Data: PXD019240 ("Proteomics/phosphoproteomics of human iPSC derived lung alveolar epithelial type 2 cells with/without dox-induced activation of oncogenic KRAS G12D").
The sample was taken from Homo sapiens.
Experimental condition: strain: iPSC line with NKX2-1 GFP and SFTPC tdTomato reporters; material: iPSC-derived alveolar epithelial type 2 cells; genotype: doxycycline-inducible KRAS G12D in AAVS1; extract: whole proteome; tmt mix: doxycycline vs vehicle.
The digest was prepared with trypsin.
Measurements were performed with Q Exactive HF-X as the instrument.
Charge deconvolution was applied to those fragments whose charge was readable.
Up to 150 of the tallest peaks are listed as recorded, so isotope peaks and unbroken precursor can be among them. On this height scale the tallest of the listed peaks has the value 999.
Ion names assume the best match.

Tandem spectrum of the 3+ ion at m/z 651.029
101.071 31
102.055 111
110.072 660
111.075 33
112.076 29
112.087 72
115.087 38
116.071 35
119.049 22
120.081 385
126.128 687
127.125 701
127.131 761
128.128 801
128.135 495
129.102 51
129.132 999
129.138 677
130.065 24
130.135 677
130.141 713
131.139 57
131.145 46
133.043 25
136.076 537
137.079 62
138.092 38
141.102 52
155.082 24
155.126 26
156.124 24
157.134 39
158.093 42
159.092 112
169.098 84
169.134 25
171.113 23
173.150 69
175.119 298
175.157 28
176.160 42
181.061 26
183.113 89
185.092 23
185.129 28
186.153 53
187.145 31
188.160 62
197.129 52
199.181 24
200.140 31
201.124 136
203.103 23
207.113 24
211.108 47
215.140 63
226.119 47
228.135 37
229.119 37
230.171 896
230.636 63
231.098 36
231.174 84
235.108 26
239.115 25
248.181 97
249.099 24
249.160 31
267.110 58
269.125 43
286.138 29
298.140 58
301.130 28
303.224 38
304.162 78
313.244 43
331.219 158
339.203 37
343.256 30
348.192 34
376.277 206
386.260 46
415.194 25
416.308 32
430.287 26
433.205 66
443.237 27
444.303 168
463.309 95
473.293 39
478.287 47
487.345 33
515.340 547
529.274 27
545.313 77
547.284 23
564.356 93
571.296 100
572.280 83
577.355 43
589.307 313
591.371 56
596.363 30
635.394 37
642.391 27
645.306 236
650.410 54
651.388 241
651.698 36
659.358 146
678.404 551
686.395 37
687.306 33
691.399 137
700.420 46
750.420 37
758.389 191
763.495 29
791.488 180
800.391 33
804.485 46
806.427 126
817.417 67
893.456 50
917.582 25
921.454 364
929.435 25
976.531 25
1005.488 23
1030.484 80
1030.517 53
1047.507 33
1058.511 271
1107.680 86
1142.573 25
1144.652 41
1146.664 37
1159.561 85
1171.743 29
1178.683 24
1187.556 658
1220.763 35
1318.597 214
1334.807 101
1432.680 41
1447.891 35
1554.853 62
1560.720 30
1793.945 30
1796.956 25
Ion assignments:
mz,ion
129.13,reporter
230.17,tag ion
128.13,reporter
127.13,reporter
130.14,reporter
127.13,reporter
126.13,reporter
130.14,reporter
129.14,reporter
678.40,b4
515.34,b3
136.08,imm(Y)
128.14,reporter
589.31,y4
175.12,y1
791.49,b5
444.30,b2
331.22,b1
102.06,imm(E)
571.30,y4-18
231.17,tag ion iso1
572.28,y4-17
1030.48,y8-17
304.16,y2
112.09,imm(R-17)
817.42,y6
230.64,y3^2+
137.08,imm(Y) iso1
131.14,reporter
650.41,a4
131.15,reporter
158.09,y1-17
303.22,a1
348.19,internal LAY
800.39,y6-17
687.31,y5-17
1047.51,y8
487.35,a3
416.31,a2
763.50,a5
443.24,y3-17
1142.57,y9-18
929.44,y7-17
415.19,internal ERE
Peptide call: (tmt)-TLAYIITELDERER
Estimated confidence: 99%
Modified residues: a TMT 6/10/11-plex tag on the N-terminus
Calculated monoisotopic mass: 1950.0625 Da
Backbone bonds with an ion: 11 of 13
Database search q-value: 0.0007
Organism: Homo sapiens
Measured neutral mass: 1950.065 Da
Residues whose order the peaks leave open: T7-E8, L9-D10